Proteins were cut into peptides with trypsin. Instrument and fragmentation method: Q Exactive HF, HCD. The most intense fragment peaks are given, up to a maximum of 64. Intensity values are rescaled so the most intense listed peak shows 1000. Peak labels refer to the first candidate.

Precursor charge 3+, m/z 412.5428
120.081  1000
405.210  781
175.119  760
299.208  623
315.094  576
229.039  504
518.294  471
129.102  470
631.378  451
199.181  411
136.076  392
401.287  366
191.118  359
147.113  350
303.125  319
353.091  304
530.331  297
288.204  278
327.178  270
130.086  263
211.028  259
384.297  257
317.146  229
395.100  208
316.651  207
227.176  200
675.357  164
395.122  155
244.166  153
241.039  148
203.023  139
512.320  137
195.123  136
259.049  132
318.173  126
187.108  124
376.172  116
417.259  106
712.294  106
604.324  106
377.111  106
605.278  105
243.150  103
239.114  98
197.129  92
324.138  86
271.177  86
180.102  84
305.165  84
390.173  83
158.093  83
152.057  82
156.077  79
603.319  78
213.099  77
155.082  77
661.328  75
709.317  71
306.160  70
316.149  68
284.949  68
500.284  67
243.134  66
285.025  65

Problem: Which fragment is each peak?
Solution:
175.12  y1
288.20  y2
401.29  y3
530.33  y4
631.38  y5
239.11  b2
376.17  b3
303.13  b5^2
158.09  y1-NH3
271.18  y2-NH3
512.32  y4-H2O

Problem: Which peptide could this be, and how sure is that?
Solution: THHNDTELIR
ID confidence: very strong, 99%

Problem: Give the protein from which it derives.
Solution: GMP synthase [glutamine-hydrolyzing] (GMPS, P49915), residues 390 to 399.

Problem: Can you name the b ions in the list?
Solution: b2, b3 and b5.